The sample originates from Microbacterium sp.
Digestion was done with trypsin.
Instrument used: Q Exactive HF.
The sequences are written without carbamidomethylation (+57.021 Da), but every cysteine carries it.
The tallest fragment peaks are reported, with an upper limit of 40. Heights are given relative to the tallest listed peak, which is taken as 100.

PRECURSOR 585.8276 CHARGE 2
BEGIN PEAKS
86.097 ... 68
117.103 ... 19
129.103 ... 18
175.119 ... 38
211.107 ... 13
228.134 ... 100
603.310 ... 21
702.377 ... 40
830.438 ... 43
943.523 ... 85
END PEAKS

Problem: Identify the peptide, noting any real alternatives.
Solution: VQIQVEALDR - firm

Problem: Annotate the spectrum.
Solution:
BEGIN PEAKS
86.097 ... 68 Imm-L/I
117.103 ... 19 none
129.103 ... 18 none
175.119 ... 38 y1
211.107 ... 13 b2-17
228.134 ... 100 b2
603.310 ... 21 y5
702.377 ... 40 y6
830.438 ... 43 y7
943.523 ... 85 y8
END PEAKS